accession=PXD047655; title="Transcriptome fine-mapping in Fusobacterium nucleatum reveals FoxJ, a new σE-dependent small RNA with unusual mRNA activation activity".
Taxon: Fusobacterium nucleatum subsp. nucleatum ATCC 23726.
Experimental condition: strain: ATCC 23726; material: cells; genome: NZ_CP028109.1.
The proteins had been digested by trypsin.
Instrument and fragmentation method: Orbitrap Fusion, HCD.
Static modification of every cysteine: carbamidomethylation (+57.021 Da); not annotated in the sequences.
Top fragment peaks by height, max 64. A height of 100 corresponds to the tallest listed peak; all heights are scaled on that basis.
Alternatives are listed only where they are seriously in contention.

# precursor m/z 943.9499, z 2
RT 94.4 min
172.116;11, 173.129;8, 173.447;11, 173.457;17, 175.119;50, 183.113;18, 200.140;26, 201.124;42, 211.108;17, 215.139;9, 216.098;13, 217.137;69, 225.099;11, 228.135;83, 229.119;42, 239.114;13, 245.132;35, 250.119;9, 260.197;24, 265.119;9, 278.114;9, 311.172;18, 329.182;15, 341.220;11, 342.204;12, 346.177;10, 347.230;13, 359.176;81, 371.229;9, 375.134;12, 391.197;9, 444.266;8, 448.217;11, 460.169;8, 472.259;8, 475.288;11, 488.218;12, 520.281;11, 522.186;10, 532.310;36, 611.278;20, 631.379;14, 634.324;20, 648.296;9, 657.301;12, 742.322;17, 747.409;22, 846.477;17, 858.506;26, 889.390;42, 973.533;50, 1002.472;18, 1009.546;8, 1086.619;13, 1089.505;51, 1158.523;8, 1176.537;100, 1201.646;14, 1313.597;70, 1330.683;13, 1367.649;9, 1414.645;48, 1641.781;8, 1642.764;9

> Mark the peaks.
  260.197 y2
  520.281 y4
  634.324 y5
  747.409 y6
  846.477 y7
  1009.546 y8
  1367.649 y11
  228.135 b2
  391.197 b3
  371.229 y3-H2O
  211.108 b2-NH3
  200.140 a2

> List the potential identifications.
{"LNYEDENYVINMEIK": "near certain"}
Further peaks fit a co-eluting peptide: MINLTHSSIFMYSADR, 2+, precursor 943.45. Ions: y1 175.119, b2 245.132, b3 359.176, y4 448.217, b4 472.259, y5 611.278, y6 742.322, y7 889.390, y8 1002.472, y9 1089.505, y10 1176.537, y11 1313.597, y12 1414.645, y14 1641.781